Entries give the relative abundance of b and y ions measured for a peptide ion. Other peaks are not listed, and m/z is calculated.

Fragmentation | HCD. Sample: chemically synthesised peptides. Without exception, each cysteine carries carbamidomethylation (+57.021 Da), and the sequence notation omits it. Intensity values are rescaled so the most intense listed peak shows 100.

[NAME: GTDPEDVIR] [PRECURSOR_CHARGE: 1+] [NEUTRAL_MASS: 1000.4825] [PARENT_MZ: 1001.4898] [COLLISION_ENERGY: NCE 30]
Mass         Int.         Annotation
======================================
175.12       7            y1
288.20       2            y2
387.27       14           y3
502.30       6            y4
714.29       4            b7
728.39       100          y6
//

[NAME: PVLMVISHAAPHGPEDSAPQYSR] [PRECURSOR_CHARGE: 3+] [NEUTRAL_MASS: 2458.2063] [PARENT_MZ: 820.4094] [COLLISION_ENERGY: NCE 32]
Mass         Int.         Annotation
======================================
175.12       13           y1
197.13       100          b2
262.15       3            y2
310.21       82           b3
325.67       2            y5²⁺
425.21       3            y3
439.25       3            b8²⁺
441.25       42           b4
474.77       5            b9²⁺
510.29       6            b10²⁺
540.32       29           b5
553.27       2            y4
575.26       5            y10²⁺
603.77       4            y11²⁺
627.34       8            b12²⁺
650.33       31           y5
653.41       6            b6
655.86       6            b13²⁺
672.30       25           y12²⁺
720.83       35           y13²⁺
740.44       3            b7
756.35       13           y14²⁺
791.87       19           y15²⁺
808.39       44           y7
826.42       4            b16²⁺
860.40       32           y16²⁺
869.93       2            b17²⁺
877.50       4            b8
903.91       55           y17²⁺
905.45       6            b18²⁺
923.42       13           y8
948.53       10           b9
960.45       51           y18²⁺
1009.99      44           y19²⁺
1019.57      22           b10
1052.46      4            y9
1075.51      40           y20²⁺
1132.05      41           y21²⁺
1149.52      30           y10
1181.58      6            y22²⁺
1206.54      47           y11
1253.68      4            b12
1310.70      1            b13
1343.60      9            y12
1440.65      49           y13
1511.69      12           y14
1582.72      6            y15
//

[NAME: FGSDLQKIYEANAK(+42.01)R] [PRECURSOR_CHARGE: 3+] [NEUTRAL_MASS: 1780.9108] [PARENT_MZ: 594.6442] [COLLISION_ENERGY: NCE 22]
Mass         Int.         Annotation
======================================
175.12       5            y1
205.10       24           b2
292.13       6            b3
407.16       6            b4
416.26       17           y3
445.24       5            b8²⁺
447.23       5            y7²⁺
520.24       6            b5
526.77       12           b9²⁺
530.30       44           y4
567.82       13           y9²⁺
591.30       25           b10²⁺
601.34       54           y5
626.81       19           b11²⁺
631.85       29           y10²⁺
648.30       11           b6
683.84       5            b12²⁺
688.39       24           y11²⁺
730.38       43           y6
745.90       40           y12²⁺
776.39       15           b7
789.42       90           y13²⁺
817.93       100          y14²⁺
889.48       29           b8
893.45       35           y7
1006.53      5            y8
1052.54      4            b9
//

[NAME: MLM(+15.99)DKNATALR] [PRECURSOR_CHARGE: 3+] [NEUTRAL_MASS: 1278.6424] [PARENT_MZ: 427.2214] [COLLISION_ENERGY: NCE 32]
Mass         Int.         Annotation
======================================
175.12       46           y1
230.65       1            y4²⁺
245.13       20           b2
288.20       21           y2
359.24       65           y3
387.24       21           y7²⁺
392.17       5            b3
444.75       17           y8²⁺
460.29       82           y4
507.19       3            b4
518.27       80           y9²⁺
531.32       87           y5
574.81       45           y10²⁺
635.29       4            b5
645.37       100          y6
749.33       4            b6
773.46       23           y7
820.37       1            b7
888.49       37           y8
//